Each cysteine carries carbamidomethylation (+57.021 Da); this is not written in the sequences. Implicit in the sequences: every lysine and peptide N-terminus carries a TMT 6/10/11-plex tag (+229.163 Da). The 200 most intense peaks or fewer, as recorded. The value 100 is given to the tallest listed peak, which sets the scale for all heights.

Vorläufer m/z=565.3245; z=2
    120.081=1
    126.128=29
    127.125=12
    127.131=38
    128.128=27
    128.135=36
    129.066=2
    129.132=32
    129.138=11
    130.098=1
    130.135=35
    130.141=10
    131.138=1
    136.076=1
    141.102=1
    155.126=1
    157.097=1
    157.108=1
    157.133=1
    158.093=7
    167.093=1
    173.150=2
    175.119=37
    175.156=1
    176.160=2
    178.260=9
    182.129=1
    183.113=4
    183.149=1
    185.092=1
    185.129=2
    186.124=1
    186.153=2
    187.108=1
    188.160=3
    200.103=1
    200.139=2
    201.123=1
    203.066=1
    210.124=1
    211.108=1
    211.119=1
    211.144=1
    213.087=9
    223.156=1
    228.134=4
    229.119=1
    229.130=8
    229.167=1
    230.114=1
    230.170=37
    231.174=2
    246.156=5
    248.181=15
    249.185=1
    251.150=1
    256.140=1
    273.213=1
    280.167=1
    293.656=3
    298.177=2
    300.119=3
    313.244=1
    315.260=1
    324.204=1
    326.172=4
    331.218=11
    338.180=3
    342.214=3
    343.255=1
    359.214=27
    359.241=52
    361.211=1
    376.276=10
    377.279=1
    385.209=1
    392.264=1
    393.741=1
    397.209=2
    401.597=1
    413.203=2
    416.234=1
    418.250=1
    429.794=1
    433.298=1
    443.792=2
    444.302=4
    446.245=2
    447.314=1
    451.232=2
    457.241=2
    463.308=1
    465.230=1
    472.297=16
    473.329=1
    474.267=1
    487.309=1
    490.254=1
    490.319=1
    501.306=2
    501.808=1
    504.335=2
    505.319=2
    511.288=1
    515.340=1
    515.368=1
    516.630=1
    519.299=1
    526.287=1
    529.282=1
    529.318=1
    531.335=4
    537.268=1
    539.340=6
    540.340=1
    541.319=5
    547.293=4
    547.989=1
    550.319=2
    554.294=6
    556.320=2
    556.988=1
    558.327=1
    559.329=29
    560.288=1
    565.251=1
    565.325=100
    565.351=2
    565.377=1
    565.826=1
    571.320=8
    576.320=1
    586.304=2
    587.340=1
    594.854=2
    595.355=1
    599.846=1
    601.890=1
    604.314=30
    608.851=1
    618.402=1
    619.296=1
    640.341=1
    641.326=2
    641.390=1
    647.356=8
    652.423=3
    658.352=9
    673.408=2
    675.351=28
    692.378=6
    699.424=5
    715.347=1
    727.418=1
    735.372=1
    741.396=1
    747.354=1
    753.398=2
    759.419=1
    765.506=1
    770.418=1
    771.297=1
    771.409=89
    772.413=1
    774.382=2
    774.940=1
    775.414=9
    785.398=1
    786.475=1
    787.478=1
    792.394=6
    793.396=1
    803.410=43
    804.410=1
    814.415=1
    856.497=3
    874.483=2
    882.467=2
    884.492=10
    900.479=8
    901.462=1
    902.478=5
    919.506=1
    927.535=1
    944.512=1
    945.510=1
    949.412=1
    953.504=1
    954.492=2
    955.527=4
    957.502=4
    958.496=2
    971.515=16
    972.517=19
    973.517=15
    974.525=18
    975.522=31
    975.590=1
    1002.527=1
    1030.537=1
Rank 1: ELSPDIAR
Confidence in the match: very high
PTMs: only the fixed ones
Formula: C46[13C]4H85N12[15N]O16
Calculated monoisotopic mass: 1128.6342 Da
Precursor mass error: +0.2 ppm
Matched intensity: 63%
Ion assignments: 175.12 is y1 | 246.16 is y2 | 359.24 is y3 | 474.27 is y4 | 571.32 is y5 | 658.35 is y6 | 359.21 is b1 | 472.30 is b2 | 559.33 is b3 | 771.41 is b5 | 884.49 is b6 | 955.53 is b7 | 157.11 is y1-18 | 158.09 is y1-17 | 229.13 is y2-17 | 342.21 is y3-17 | 457.24 is y4-17 | 554.29 is y5-17 | 640.34 is y6-18 | 641.33 is y6-17 | 541.32 is b3-18 | 753.40 is b5-18 | 331.22 is a1 | 444.30 is a2 | 531.34 is a3 | 856.50 is a6 | 927.54 is a7 | 556.32 is precursor-18^2 | 565.33 is precursor^2 | 157.10 is internal SP-28 | 157.13 is internal IA-28 | 183.11 is internal LS-18 | 185.09 is internal SP | 185.13 is internal IA | 201.12 is internal LS | 213.09 is internal PD | 229.12 is internal DI | 280.17 is internal LSP-18 | 298.18 is internal LSP | 300.12 is internal SPD | 326.17 is internal PDI | 397.21 is internal PDIA | 413.20 is internal LSPD | 230.17 is whole tag | 126.13 is reporter | 127.13 is reporter | 127.13 is reporter | 128.13 is reporter | 128.14 is reporter | 129.13 is reporter | 129.14 is reporter | 130.14 is reporter | 130.14 is reporter | 131.14 is reporter | 231.17 is whole tag M+1 | 565.83 is precursor^2 M+1 | 772.41 is b5 M+1

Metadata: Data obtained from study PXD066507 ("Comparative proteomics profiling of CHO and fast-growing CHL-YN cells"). The biological material was derived from Cricetulus griseus. The enzyme used for digestion was trypsin. How were the spectra acquired? On Orbitrap Fusion Lumos, using HCD.